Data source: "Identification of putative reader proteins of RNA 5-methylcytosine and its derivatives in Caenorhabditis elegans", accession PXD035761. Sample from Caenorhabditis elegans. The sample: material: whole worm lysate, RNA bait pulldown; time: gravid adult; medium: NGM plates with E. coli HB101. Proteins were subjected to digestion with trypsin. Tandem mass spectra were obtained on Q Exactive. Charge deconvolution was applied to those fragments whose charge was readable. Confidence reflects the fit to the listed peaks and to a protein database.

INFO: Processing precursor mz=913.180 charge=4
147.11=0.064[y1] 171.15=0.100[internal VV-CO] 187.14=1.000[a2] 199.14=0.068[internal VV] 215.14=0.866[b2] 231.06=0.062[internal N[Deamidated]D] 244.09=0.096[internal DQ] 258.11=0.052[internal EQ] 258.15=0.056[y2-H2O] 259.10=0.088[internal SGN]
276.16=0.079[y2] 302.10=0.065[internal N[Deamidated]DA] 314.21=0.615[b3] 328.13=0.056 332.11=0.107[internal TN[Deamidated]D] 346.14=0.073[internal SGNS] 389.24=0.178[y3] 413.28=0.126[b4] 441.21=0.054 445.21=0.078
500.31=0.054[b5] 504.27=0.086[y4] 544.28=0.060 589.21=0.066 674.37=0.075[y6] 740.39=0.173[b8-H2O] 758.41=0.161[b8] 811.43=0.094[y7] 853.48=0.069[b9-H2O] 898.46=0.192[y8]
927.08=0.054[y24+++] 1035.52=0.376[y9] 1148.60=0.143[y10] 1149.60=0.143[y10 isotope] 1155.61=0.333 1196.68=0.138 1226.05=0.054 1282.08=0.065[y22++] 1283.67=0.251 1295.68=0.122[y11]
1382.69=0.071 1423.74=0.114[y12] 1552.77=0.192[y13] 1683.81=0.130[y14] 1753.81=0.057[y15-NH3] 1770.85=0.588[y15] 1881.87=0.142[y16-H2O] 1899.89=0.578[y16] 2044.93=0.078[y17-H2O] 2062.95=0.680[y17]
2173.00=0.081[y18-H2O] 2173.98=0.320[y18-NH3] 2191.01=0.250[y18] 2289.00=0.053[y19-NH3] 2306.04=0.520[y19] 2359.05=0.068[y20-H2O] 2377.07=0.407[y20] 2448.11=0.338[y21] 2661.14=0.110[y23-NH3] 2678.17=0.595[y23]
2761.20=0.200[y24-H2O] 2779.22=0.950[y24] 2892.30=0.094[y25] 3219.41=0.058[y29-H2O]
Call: TIVVSGNSLTN[Deamidated]DAADQYESMEQFIHSHVADIEK
Probability: 90%
Other contenders: TIVVSGNSLTNDAADQYESMEQFIHSHVADIEK isolated at M+1 (prob. 5%)
A deamidated peptide is hard to tell from a heavier isotope of the unmodified one.
Modified residues: deamidation on N11 | Elemental formula: C156H241N41O58S | Matched intensity: 91% | Bonds covered: 28 of 32 | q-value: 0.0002 | From protein: Acetyl-CoA carboxylase (pod-2, H2L0M0) | Species: Caenorhabditis elegans | Observed mass: 3648.691 Da